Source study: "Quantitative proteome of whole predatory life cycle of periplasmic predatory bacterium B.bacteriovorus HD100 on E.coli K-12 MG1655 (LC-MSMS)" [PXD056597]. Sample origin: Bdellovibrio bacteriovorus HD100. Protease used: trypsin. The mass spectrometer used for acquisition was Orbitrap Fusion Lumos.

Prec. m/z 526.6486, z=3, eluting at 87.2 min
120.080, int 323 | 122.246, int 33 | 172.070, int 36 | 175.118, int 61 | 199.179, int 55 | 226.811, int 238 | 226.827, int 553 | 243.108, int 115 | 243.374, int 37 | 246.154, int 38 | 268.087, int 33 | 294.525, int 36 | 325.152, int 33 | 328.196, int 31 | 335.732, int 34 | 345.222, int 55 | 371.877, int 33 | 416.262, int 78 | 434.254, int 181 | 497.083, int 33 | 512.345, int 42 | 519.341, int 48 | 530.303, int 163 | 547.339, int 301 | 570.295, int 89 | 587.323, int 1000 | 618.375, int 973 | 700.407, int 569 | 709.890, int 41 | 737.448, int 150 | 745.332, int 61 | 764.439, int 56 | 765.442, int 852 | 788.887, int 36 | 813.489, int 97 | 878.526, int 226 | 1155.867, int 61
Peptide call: (+304.21)-EIAFLIGNAVAR (high)
PTMs: a TMTpro tag on the N-terminus | Calculated monoisotopic mass: 1576.9262 Da | Precursor mass error: -1.4 ppm | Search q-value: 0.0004 | From protein: Probable acyl-CoA dehydrogenase (Bd2924, Q6MJ59) | Protein positions: 486-497 | Organism: Bdellovibrio bacteriovorus | Measured neutral mass: 1576.924 Da
Peaks accounted for:
120.080 → Imm-F
172.070 → internal-GN
175.118 → y1
243.108 → internal-GNA
246.154 → y2
328.196 → y3-17
345.222 → y3
416.262 → y4
434.254 → b1
519.341 → a2
530.303 → y5
547.339 → b2
570.295 → y6-17
587.323 → y6
618.375 → b3
700.407 → y7
737.448 → a4
765.442 → b4
813.489 → y8
878.526 → b5